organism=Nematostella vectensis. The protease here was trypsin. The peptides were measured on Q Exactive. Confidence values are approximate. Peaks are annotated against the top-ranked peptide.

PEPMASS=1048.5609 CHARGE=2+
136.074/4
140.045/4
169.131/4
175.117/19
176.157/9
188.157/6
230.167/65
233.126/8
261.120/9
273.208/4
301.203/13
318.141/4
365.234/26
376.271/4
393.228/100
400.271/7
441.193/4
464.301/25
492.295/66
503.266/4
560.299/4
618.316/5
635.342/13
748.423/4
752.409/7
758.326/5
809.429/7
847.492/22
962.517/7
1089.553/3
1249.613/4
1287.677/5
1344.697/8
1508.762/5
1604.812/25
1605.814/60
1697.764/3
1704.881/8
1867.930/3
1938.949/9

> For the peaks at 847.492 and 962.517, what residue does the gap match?
Gap of 115.025 observed, consistent with residue mass 115.027 for aspartate (D).

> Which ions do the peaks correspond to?
136.074 (Imm-Y); 175.117 (y1); 230.167 (intact tag); 233.126 (int. PY-CO); 261.120 (int. PY); 318.141 (int. PYG); 365.234 (a1); 393.228 (b1); 441.193 (int. PVED); 464.301 (a2); 492.295 (b2); 618.316 (y5-NH3); 635.342 (y5); 748.423 (y6); 752.409 (b4); 809.429 (b5); 847.492 (y7); 962.517 (y8); 1249.613 (b9); 1287.677 (y11); 1344.697 (y12); 1604.812 (y14)

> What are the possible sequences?
  (+229.16)-YVPYGPVEDVLPYLSR | 99%

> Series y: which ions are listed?
y1, y5, y6, y7, y8, y11, y12 and y14.

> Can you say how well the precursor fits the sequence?
The m/z calculates to 1048.5669, so the error is -5.7 ppm.

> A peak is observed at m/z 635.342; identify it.
The annotation at m/z 635.342 is y5, which stands for the last 5 residues (PYLSR), charge 1+.

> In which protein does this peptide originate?
Proline dehydrogenase (NEMVEDRAFT_v1g115782, A7SEU7), residues 485 to 500.